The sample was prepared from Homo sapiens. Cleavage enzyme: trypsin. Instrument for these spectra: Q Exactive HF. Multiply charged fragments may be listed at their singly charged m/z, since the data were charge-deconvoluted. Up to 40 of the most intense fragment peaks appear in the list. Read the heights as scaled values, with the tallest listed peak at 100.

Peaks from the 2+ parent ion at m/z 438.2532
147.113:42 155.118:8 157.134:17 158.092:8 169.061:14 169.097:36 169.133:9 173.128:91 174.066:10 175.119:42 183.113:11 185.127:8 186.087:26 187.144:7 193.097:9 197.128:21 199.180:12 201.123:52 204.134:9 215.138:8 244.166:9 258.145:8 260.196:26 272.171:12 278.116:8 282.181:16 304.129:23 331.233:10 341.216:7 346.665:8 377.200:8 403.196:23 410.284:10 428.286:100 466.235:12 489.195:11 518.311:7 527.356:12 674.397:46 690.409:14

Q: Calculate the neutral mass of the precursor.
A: Result 874.492 Da; calc: (m/z − 1.00728) × 2.

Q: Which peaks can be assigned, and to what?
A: y1 +K (147.113), y2 +L (260.196), y3 +A (331.233), y4 +P (428.286), y5 +V (527.356), b2 +AN (186.087), b2-NH3 (169.061), a2 (158.092), internal-PAL (282.181)

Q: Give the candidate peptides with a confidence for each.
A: ANYVPALK (0.99)

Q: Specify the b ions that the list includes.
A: b2.

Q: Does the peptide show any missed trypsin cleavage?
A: Zero missed sites.

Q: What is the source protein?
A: Protein ELYS (AHCTF1, Q8WYP5), residues 962 to 969.